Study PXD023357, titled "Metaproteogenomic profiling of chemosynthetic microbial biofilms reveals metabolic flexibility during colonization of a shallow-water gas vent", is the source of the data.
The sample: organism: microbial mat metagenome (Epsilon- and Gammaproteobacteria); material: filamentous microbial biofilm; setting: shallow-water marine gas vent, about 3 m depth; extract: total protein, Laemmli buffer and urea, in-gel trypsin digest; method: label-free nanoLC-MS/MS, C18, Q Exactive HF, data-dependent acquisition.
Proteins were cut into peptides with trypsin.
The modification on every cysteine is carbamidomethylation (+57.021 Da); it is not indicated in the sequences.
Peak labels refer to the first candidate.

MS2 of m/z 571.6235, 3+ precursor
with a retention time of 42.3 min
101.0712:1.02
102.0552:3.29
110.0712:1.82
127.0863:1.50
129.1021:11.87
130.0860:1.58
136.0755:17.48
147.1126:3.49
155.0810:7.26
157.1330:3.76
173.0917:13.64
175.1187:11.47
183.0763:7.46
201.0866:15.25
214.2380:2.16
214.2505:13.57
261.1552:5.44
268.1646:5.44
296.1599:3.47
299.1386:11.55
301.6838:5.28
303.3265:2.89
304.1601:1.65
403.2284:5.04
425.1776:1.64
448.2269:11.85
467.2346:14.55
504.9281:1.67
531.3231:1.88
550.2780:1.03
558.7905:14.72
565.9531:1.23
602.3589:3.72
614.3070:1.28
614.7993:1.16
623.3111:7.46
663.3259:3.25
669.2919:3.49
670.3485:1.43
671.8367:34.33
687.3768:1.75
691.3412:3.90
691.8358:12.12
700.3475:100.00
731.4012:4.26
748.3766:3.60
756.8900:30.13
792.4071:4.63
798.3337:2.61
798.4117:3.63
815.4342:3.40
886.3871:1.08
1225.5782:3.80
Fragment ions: 175.1187 y1; 304.1601 y2; 403.2284 y3; 531.3231 y4; 602.3589 y5; 301.6838 y5(2+); 731.4012 y6; 558.7905 y9(2+); 623.3111 y10(2+); 671.8367 y11(2+); 700.3475 y12(2+); 467.2346 y12(3+); 756.8900 y13(2+); 504.9281 y13(3+); 792.4071 y14(2+); 201.0866 b2; 550.2780 y9-17(2+); 614.3070 y10-18(2+); 614.7993 y10-17(2+); 663.3259 y11-17(2+); 691.3412 y12-18(2+); 691.8358 y12-17(2+); 748.3766 y13-17(2+); 183.0763 b2-18; 296.1599 b3-18; 102.0552 a1; 173.0917 a2; 127.0863 GP-28 internal; 155.0810 GP internal; 268.1646 IGP internal
Peptide: EAIGPENRDEAKVER
Conf.: 0.99
PTMs: none
Formula: C70H117N23O27
Calculated monoisotopic mass: 1711.8489 Da
Mass error: -0.1 ppm
Matched intensity: 74%
Cleavages seen: 12 of 14
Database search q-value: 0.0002
Neutral mass: 1711.849 Da
Residues the ladder does not order: N7-D9